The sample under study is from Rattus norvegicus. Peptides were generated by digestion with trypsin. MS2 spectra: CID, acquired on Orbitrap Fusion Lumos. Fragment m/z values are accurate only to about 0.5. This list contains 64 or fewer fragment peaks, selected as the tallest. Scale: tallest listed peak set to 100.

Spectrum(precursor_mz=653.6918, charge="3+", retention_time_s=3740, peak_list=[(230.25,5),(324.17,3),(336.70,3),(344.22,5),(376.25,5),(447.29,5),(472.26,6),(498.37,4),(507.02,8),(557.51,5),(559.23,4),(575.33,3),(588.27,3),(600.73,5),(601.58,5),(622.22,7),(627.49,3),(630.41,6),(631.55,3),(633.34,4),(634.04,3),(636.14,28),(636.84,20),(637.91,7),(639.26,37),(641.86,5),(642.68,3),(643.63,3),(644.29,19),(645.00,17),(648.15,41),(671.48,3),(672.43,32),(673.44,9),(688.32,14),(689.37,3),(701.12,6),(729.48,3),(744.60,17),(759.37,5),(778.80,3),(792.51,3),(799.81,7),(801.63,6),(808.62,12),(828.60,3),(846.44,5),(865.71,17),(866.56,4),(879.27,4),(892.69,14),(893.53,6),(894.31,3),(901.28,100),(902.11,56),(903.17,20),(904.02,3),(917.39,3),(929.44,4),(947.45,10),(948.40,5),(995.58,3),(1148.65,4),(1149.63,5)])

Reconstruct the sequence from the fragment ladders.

Precursor (3+) at m/z 653.6918: neutral mass 1958.054 Da.

We read the y series from the C-terminus, starting from water plus a proton (19.018):
y1 376.25: +357.23 = K(+229.16)
y2 447.29: +71.04 = A
y3 575.33: +128.04 = Q
y4 672.43: +97.10 = P
y5 828.60: +156.17 = R
Intact peptide (MH+) less the final y ion: 1130.46 = an unresolved gap

b ions, from the N-terminus, starting at a proton (1.007):
b1 344.22: +343.21 = N with the terminal +229.16
b2 472.26: +128.04 = Q
b3 559.23: +86.97 = S
b4 688.32: +129.09 = E
b5 759.37: +71.05 = A
b6 846.44: +87.07 = S
b7 947.45: +101.01 = T

Given the precursor mass, the b ion at 947.45 and the y ion at 828.60 break bonds that are 184.02 apart: possibly A + L/I, or P + S (order not shown)

These steps get as far as (tmt)-NQSEAST{184.02}RPQAK(tmt), leaving the gaps open.

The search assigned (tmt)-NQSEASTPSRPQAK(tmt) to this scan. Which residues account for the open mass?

184.02: PS, 184.085 by calculation
Total: 1958.059 Da calculated, 1958.054 Da from the precursor.

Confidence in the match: very high, 99%
Explained peaks:
b_1	344.22
y_1	376.25
y_2	447.29
b_2	472.26
y_7^2	507.02
b_3	559.23
y_3	575.33
y_10^2	636.84
b_10^2	644.29
y_4	672.43
y_4 M+1	673.44
b_4	688.32
b_4 M+1	689.37
y_11^2	701.12
y_12^2	744.60
b_5	759.37
b_13^2	792.51
y_13^2	808.62
y_5	828.60
b_6	846.44
b_7	947.45
b_7 M+1	948.40